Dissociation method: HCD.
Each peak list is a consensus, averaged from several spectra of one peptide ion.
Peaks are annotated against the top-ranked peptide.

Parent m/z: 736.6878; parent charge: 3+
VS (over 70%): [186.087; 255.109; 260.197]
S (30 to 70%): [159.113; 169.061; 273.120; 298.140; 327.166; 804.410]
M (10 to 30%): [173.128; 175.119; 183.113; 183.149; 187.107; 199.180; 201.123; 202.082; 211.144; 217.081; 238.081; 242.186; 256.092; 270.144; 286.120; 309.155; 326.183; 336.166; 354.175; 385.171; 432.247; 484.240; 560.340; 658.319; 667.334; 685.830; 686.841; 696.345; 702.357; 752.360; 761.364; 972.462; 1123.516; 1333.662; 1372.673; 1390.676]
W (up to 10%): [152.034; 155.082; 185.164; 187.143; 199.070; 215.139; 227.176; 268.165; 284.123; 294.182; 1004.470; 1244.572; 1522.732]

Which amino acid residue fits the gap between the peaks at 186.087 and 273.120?
Taking the difference yields 87.033, in agreement with serine (S), residue mass 87.032.

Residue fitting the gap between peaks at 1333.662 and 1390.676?
gap=57.014; residue=glycine (G); residue mass=57.021

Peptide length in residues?
It contains 20 residues.

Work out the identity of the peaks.
155.082 (internal-GP) | 159.113 (internal-SV-CO) | 169.061 (b2-NH3) | 173.128 (internal-TV-CO) | 183.113 (internal-TV-H2O) | 183.149 (internal-PL-CO) | 186.087 (b2) | 187.107 (internal-SV) | 187.143 (internal-LT-CO) | 199.070 (internal-DT-H2O) | 201.123 (internal-TV) | 202.082 (internal-NS) | 211.144 (internal-PL) | 215.139 (internal-LT) | 217.081 (internal-DT) | 242.186 (y2-H2O) | 255.109 (b3-H2O) | 256.092 (b3-NH3) | 260.197 (y2) | 268.165 (internal-GPL) | 273.120 (b3) | 286.120 (internal-MGP) | 354.175 (b4-H2O) | 432.247 (y4) | 560.340 (y5) | 667.334 (y11(2+)) | 686.841 (y12-H2O(2+)) | 752.360 (y13-H2O(2+)) | 761.364 (y13(2+)) | 1004.470 (y8-H2O) | 1123.516 (y9) | 1333.662 (y11) | 1390.676 (y12)

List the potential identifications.
ANSVDTVMGPLTWDE[Dioxidation]KGDLK (prob. 0.99)